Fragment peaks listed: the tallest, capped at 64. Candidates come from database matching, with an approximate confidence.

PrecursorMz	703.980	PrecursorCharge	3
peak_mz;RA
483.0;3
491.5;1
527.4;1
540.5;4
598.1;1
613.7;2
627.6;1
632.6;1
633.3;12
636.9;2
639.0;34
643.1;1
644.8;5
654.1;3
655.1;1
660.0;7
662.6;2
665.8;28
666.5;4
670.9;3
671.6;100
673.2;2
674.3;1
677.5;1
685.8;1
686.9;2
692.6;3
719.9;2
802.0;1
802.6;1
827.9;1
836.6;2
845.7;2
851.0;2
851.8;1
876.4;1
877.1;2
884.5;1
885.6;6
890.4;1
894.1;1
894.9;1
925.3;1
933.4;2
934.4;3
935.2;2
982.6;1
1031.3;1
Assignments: {"540.5": "y9(2+)", "934.4": "y15(2+)", "613.7": "y11-98(2+)", "670.9": "y12-98(2+)", "885.6": "y15-98(2+)", "633.3": "y16-98(3+)", "671.6": "p-98(3+)"}
Best candidate: NKS[Phospho]FDDEDS[Phospho]TRKPIAVK
Chance of being right: 0.70
Runners-up: NKS[Phospho]FDDEDST[Phospho]RKPIAVK (confidence 0.30)
The peaks do not settle the modification site.
Precursor neutral mass: 2108.918 Da

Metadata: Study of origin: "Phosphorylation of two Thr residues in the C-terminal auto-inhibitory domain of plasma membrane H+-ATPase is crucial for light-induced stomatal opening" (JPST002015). The specimen is from Arabidopsis thaliana. Conditions of this sample: material: guard cell protoplasts; extract: phosphopeptides (HAMMOC enrichment). Proteins were digested with trypsin. The spectra were recorded on LTQ Orbitrap. Low-resolution MS/MS; allow 0.5 m/z on fragment masses.